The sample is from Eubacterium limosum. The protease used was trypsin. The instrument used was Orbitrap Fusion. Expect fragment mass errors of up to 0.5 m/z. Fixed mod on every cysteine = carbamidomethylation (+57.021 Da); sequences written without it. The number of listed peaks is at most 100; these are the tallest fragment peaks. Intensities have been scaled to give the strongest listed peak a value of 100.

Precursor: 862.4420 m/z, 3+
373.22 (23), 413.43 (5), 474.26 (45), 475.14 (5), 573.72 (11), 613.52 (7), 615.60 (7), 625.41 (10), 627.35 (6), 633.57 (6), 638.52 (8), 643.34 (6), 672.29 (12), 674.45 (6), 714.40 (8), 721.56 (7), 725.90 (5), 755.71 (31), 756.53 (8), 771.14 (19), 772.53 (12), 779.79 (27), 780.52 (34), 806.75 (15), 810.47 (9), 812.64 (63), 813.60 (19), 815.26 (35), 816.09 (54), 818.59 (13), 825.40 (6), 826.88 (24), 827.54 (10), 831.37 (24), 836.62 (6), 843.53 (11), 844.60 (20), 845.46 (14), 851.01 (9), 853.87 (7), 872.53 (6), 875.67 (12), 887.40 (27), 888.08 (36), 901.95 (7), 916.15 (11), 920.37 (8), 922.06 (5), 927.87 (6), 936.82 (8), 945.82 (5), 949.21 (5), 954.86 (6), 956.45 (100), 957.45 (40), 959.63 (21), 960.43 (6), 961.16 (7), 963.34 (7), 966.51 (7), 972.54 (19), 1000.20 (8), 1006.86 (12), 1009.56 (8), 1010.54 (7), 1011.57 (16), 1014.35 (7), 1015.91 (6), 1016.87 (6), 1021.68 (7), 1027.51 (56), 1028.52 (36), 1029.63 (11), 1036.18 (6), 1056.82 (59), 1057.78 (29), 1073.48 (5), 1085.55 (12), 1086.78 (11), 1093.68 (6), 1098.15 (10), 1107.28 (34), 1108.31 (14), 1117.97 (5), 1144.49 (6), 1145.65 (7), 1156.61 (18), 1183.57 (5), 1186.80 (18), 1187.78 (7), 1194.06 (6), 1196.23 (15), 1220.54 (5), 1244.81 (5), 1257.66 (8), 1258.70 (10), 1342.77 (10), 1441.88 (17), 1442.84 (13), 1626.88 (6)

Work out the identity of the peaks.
{"y3": 373.22, "y4": 474.26, "y4 13C": 475.14, "b6": 643.34, "b13++": 672.29, "b7": 714.40, "b14++": 721.56, "y15++": 779.79, "y8": 812.64, "y8 13C": 813.60, "y16++": 815.26, "b8-H2O": 825.40, "b8": 843.53, "b17++": 887.40, "b18++": 916.15, "y18++": 936.82, "b9": 956.45, "b9 13C": 957.45, "y9": 959.63, "y9 13C": 960.43, "b10-H2O": 1009.56, "b10": 1027.51, "b10 13C": 1028.52, "b21++": 1056.82, "b22-H2O++": 1098.15, "b22++": 1107.28, "y11": 1144.49, "b13": 1342.77, "b14": 1441.88, "b14 13C": 1442.84, "b16": 1626.88}

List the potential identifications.
EGDEVIAEIAPAFVGQFGPLATPEK
Reliability: 0.99
Runners-up: -